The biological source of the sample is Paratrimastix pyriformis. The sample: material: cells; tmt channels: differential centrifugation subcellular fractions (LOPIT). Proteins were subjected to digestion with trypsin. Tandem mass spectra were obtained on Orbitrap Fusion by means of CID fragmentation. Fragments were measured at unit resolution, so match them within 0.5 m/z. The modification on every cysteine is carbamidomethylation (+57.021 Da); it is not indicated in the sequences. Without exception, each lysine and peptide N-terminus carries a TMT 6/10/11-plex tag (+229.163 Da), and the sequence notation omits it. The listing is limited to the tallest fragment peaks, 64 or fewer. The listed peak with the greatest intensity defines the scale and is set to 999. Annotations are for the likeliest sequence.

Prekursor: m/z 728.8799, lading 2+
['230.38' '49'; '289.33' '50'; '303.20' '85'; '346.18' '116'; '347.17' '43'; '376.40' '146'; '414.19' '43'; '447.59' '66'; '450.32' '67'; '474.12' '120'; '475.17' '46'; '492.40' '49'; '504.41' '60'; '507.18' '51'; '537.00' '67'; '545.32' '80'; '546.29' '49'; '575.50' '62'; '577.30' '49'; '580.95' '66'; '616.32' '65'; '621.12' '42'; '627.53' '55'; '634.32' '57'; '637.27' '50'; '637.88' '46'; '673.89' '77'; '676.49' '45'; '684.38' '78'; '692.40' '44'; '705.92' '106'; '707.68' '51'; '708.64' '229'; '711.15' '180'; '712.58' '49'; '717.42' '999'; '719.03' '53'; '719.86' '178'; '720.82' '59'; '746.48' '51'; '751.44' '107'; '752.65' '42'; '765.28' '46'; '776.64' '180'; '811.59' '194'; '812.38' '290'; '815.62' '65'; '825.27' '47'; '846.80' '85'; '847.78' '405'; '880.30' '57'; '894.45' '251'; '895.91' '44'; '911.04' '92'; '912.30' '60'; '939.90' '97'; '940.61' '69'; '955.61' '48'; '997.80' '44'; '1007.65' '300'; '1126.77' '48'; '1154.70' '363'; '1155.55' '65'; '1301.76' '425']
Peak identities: 303.20 y2 | 450.32 y3 | 692.40 y5 | 577.30 b3 | 634.32 b4 | 894.45 b6 | 1007.65 b7 | 1154.70 b8 | 1301.76 b9 | 545.32 y4-H2O | 1126.77 a8 | 719.86 p-H2O 2+ | 1155.55 b8 isotope
Top candidate: AIYGMELFFH
How sure: confident, 99%
Mods: only the fixed ones | Calculated mass: 1455.7423 Da | Mass error: +2.0 ppm | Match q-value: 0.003 | Protein match: Transcription elongation factor SPT5 (PAPYR_9632, A0ABQ8U7U9) | Position in protein: 168-177 | Species: Paratrimastix pyriformis | Precursor neutral mass: 1455.745 Da | Residues the ladder does not order: A1-Y3